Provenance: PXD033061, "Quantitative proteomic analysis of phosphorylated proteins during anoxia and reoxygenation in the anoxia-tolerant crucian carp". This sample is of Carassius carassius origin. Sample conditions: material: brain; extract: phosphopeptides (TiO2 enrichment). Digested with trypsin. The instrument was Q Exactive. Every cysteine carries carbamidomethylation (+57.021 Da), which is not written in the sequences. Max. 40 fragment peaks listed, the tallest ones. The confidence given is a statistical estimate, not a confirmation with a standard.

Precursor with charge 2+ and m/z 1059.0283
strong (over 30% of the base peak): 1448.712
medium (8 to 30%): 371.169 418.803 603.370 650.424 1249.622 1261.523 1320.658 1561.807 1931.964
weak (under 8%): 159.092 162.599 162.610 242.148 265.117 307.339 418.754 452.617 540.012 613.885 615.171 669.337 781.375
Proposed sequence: NAPSWLGAAMCNAAVTELLK
Probability correct: 90%
Modifications: only the fixed ones
Calculated mass: 2116.0445 Da
Error: -1.2 ppm
Share of listed intensity explained: 71%
Cleavages seen: 6 of 19
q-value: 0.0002
Protein match: Protein phosphatase 1F (ppm1f, A0A6P6MJ79)
Observed mass: 2116.042 Da
Order not shown by the fragments: N1-A2, P3-W5, G7-A8, M10-V15, T16-K20
Matched peaks:
603.37,y5
1249.62,y11
1320.66,y12 +A
1448.71,y14 +GA
1561.81,y15 +L
1931.96,y18 +PSW
669.34,b6
242.15,LGA internal
371.17,PSW internal
159.09,imm(W)